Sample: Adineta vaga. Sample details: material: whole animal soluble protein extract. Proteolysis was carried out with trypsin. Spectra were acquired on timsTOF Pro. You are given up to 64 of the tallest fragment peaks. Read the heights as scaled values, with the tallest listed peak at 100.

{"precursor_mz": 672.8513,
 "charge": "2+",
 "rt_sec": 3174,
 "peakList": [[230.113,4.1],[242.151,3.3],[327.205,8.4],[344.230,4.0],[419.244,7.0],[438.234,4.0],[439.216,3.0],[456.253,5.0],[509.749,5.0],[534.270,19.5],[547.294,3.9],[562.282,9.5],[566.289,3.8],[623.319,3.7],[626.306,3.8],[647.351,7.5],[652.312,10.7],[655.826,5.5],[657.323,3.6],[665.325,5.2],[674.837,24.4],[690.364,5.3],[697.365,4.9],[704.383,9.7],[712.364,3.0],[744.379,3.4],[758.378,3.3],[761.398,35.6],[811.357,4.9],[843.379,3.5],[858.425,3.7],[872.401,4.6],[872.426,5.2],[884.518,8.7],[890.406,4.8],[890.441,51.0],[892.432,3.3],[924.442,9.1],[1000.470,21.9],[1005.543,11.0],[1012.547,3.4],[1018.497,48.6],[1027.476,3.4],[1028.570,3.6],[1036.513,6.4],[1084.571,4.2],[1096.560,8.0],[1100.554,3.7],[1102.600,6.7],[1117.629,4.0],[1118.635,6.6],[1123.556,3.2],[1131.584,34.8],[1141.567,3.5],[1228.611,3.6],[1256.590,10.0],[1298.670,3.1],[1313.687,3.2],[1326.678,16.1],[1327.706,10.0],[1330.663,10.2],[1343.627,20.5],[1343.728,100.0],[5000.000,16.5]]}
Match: VNLQENIDMIR, 0.99
Cleavages seen: 8 of 10; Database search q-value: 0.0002; Neutral mass: 1343.688 Da
Peak annotations:
m/z 327.21: b3
m/z 419.24: y3
m/z 438.23: b4-NH3
m/z 509.75: y8++
m/z 534.27: y4
m/z 566.29: y9++
m/z 623.32: y10++
m/z 647.35: y5
m/z 744.38: y6-NH3
m/z 761.40: y6
m/z 872.43: y7-H2O
m/z 890.44: y7
m/z 1018.50: y8
m/z 1131.58: y9
m/z 1228.61: y10-NH3